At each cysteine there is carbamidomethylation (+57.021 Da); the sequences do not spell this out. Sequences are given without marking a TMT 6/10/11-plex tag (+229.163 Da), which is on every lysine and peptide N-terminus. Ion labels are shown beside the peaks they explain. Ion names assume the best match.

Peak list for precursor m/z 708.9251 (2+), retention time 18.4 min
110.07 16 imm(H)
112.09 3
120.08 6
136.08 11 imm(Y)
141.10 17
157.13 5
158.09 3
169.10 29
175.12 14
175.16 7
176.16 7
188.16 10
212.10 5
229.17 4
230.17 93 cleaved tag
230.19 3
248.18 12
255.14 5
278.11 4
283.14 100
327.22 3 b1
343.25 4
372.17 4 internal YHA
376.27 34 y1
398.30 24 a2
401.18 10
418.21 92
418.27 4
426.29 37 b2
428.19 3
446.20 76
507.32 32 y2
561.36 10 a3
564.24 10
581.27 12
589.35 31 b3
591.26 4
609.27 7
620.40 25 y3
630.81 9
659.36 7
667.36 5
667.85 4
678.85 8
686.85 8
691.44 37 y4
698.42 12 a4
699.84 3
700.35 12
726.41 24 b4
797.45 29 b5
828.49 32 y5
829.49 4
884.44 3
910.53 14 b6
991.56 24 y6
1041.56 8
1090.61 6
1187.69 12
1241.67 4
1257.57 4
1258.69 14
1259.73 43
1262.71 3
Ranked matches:
#1 PVYHAIMK, secure
Chemical formula: C61[13C]8H111N13[15N]2O14S
Calculated monoisotopic mass: 1415.8365 Da
Mass error: -0.6 ppm
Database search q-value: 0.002
Precursor neutral mass: 1415.836 Da
Order not fixed by the main ion series: none

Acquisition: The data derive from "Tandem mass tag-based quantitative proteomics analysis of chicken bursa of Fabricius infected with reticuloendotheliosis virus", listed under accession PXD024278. The sample analysed here came from Gallus gallus. Sample details: strain: specific-pathogen-free chicken; material: bursa of Fabricius; fraction: 5. The protease used was trypsin. How were the spectra acquired? On Q Exactive Plus, using HCD.